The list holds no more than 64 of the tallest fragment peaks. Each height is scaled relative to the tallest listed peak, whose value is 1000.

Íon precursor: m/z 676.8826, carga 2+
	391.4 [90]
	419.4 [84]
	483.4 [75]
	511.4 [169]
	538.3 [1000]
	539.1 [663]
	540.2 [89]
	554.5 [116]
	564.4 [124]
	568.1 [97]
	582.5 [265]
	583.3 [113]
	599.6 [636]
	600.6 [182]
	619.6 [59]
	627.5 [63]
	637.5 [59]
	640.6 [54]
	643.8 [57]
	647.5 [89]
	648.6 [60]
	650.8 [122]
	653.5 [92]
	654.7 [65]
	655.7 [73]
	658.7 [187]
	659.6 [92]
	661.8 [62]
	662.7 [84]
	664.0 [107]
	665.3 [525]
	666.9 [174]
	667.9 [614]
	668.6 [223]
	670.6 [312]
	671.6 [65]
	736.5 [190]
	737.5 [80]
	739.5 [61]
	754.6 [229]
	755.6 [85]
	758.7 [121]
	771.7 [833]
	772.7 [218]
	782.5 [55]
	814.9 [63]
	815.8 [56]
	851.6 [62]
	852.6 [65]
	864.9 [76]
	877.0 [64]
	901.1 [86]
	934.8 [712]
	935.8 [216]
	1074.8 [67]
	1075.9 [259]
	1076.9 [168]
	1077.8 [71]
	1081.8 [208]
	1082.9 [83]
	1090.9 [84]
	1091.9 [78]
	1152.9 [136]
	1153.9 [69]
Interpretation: VTAFYTAPTLIR
Assignment confidence: near certain, 99%
Mods: none; Elemental formula: C64H101N15O17; Calculated monoisotopic mass: 1351.7500 Da; Error: +0.5 ppm; Matched intensity: 50%; Bond coverage: 8 of 11; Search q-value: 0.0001; Observed mass: 1351.751 Da; Residues whose order the peaks leave open: T9-R12
Peak annotations: {"y5+": 599.6, "y6+": 670.6, "y7+": 771.7, "y8+": 934.8, "y9+": 1081.8, "y10+": 1152.9, "y11++": 627.5, "b4+": 419.4, "b5+": 582.5, "b7+": 754.6, "b8+": 851.6, "y6-NH3+": 653.5, "b5-H2O+": 564.4, "b7-H2O+": 736.5, "a4+": 391.4, "a5+": 554.5, "precursor-H2O++": 667.9, "y5+ 13C": 600.6, "y6+ 13C": 671.6, "b7-H2O+ 13C": 737.5, "b7+ 13C": 755.6, "y7+ 13C": 772.7, "y8+ 13C": 935.8, "y9+ 13C": 1082.9, "y10+ 13C": 1153.9}

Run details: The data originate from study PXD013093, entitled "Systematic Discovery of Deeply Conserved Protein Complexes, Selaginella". The sample material stems from Selaginella moellendorffii. Recorded for this sample: run type: fraction series; material: green tissue; extract: native protein extract, size exclusion chromatography; fraction: SEC fraction 20. The proteins underwent trypsin digestion. Measurements were performed with Orbitrap Fusion Lumos as the instrument. Fragment m/z values are accurate only to about 0.5.